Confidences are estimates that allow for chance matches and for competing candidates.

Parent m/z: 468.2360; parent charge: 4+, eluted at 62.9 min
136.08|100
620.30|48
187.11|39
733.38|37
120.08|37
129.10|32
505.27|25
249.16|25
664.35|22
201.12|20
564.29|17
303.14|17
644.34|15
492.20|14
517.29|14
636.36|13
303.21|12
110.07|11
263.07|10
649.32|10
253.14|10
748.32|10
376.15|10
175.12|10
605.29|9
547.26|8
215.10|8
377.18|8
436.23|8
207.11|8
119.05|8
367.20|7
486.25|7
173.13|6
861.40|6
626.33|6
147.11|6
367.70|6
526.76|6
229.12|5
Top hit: YLKDEIM[Oxidation]DIIDSDRK
Confidence: strong
Precursor error: -2.2 ppm
Share of listed intensity explained: 55%
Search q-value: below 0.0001
Organism: Drosophila melanogaster
Neutral mass: 1868.915 Da
Order not shown by the fragments: Y1-E5, I6-I9, S12-D13
Annotation:
147.11,y1
303.21,y2
505.27,y4
253.14,y4^2+
620.30,y5
733.38,y6
367.20,y6^2+
649.32,b5
129.10,y1-H2O
249.16,a2
201.12,DI-CO internal
229.12,DI internal
263.07,M[Oxidation]D internal
376.15,IM[Oxidation]D internal
486.25,LKDE internal
136.08,imm(Y)

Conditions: The sample was sourced from Drosophila melanogaster. Protease for the digest: trypsin. Fragment spectra were generated by HCD and measured on Q Exactive.